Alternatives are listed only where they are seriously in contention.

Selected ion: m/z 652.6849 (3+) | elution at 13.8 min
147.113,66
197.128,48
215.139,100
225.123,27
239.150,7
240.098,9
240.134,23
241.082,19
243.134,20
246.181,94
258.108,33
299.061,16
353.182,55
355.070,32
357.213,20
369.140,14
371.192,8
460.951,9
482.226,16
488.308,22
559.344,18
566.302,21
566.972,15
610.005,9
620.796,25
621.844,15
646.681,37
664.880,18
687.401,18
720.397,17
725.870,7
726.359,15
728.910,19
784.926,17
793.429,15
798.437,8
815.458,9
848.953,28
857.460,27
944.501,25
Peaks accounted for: {"215.139": "a2", "246.181": "y2", "147.113": "y1", "353.182": "b3-H2O", "646.681": "precursor-H2O(3+)", "258.108": "internal QE", "848.953": "y14-NH3(2+)", "857.460": "y14(2+)", "225.123": "b2-H2O", "944.501": "y8", "488.308": "y4", "357.213": "y3-H2O", "243.134": "b2", "728.910": "y12(2+)", "664.880": "y11(2+)", "559.344": "y5", "687.401": "y6", "720.397": "y12-NH3(2+)", "482.226": "b4-H2O", "793.429": "y13(2+)", "726.359": "b12-NH3(2+)", "815.458": "y7", "240.098": "internal QE-H2O", "798.437": "y7-NH3", "371.192": "b3", "725.870": "b12-H2O(2+)"}
Call: ELQEQKQKEQQALEVK
How sure: 0.99
Chemical formula: C83H142N24O30
Theoretical neutral mass: 1955.0324 Da
Explained intensity: 73%
Bond coverage: 11 of 15
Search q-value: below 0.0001
Source protein: Lipoprotein NlpI (nlpI, B6ENE7)
Taxon: Aliivibrio salmonicida
Observed mass: 1955.033 Da
Residues the ladder does not order: E1-L2, K6-K8, L13-E14

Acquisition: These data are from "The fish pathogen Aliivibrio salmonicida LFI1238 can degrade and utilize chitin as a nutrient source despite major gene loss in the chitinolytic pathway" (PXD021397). Taxon: Aliivibrio salmonicida LFI1238. Conditions of this sample: strain: LFI1238; medium: minimal medium with 1% beta-chitin as sole carbon source; time: mid-exponential phase. The digesting enzyme was trypsin. Peptides were fragmented with HCD and the spectra were recorded on Q Exactive.